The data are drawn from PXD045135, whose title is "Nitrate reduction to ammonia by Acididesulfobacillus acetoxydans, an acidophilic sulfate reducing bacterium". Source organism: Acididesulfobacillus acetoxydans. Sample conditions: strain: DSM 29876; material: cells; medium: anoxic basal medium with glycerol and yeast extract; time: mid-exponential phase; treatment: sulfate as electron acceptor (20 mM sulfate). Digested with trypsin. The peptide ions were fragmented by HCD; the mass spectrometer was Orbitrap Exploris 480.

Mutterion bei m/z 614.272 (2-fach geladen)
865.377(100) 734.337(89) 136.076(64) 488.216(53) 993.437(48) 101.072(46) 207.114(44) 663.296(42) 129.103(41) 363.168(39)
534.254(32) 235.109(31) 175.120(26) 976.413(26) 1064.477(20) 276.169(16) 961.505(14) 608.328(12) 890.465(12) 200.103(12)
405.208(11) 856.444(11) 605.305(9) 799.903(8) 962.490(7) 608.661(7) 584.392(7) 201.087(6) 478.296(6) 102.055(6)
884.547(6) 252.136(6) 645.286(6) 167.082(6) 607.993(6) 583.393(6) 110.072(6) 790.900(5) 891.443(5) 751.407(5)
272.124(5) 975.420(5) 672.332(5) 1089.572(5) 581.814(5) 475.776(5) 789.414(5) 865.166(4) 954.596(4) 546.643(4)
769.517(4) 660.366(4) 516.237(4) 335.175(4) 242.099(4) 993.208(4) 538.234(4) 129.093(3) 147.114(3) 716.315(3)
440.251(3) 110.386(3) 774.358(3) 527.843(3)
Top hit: YAQMAEEETR
ID confidence: very high, 99%
Molecular formula: C50H78N14O20S | Theoretical neutral mass: 1226.5238 Da | Backbone bonds with an ion: 9 of 9 | Source protein: Ketoisovalerate oxidoreductase subunit VorB (DEACI_2534, A0A8S0W3Y4) | Taxon: Acididesulfobacillus acetoxydans
Annotation: 175.120 -> y1 +R; 276.169 -> y2 +T; 405.208 -> y3 +E; 534.254 -> y4 +E; 663.296 -> y5 +E; 734.337 -> y6 +A; 865.377 -> y7 +M; 993.437 -> y8 +Q; 1064.477 -> y9 +A; 235.109 -> b2 +YA; 363.168 -> b3 +Q; 645.286 -> y5-H2O; 975.420 -> y8-H2O; 976.413 -> y8-NH3; 488.216 -> y8-H2O(2+); 207.114 -> a2; 335.175 -> a3; 200.103 -> int. AQ; 201.087 -> int. AE; 101.072 -> imm. Q; 102.055 -> imm. E; 136.076 -> imm. Y